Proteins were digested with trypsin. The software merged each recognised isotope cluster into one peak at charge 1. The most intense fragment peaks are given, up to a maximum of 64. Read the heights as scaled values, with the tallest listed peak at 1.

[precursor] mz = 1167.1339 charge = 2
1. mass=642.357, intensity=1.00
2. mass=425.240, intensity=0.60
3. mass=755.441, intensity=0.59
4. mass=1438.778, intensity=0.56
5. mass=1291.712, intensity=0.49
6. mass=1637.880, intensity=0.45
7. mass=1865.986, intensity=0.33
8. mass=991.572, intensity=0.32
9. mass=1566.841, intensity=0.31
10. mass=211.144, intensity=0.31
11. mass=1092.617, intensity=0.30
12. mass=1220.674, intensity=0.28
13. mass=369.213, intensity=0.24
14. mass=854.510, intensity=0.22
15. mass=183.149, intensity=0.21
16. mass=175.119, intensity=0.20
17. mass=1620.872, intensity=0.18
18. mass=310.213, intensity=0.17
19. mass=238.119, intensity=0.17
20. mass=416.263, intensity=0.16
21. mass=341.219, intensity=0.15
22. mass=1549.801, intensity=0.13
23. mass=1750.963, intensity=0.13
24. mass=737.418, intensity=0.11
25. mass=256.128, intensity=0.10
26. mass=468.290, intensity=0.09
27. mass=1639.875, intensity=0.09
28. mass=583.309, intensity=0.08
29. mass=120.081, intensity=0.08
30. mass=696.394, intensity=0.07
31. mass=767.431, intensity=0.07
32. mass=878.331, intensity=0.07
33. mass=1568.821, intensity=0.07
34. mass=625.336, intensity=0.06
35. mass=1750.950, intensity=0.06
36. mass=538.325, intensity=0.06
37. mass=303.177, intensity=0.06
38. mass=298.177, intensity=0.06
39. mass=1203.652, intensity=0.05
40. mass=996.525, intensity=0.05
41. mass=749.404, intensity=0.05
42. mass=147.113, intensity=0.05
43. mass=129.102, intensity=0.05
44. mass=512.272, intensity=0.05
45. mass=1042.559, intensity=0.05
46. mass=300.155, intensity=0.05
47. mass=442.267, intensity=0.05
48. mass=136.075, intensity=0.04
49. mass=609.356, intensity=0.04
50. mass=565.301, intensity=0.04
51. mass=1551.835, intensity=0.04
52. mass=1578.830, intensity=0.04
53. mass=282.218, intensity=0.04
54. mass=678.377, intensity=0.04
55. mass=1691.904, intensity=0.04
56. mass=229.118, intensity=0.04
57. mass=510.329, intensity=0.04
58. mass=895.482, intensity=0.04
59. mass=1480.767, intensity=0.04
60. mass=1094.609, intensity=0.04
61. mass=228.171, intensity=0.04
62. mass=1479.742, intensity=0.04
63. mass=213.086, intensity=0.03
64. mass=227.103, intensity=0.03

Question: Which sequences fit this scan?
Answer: ASPLVDLAQFAQTHVLPELQR, probability 99%

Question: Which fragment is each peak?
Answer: 120.081: imm. F | 175.119: y(1) | 183.149: internal-PL-CO | 211.144: internal-PL | 227.103: internal-PE | 229.118: internal-DL | 238.119: b(3)-H2O | 256.128: b(3) | 298.177: internal-SPL | 300.155: internal-DLA | 303.177: y(2) | 310.213: internal-PLV | 341.219: a(4) | 369.213: b(4) | 416.263: y(3) | 425.240: internal-PLVD | 538.325: internal-PLVDL | 565.301: b(6)-H2O | 583.309: b(6) | 609.356: internal-PLVDLA | 625.336: y(5)-NH3 | 642.357: y(5) | 678.377: b(7)-H2O | 696.394: b(7) | 755.441: y(6) | 767.431: b(8) | 854.510: y(7) | 895.482: b(9) | 991.572: y(8) | 1042.559: b(10) | 1092.617: y(9) | 1203.652: y(10)-NH3 | 1220.674: y(10) | 1291.712: y(11) | 1438.778: y(12) | 1549.801: y(13)-NH3 | 1566.841: y(13) | 1578.830: b(15) | 1637.880: y(14) | 1691.904: b(16) | 1750.963: y(15) | 1865.986: y(16)

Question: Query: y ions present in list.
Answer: y1, y2, y3, y5, y6, y7, y8, y9, y10, y11, y12, y13, y14, y15 and y16.

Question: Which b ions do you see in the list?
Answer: b3, b4, b6, b7, b8, b9, b10, b15 and b16.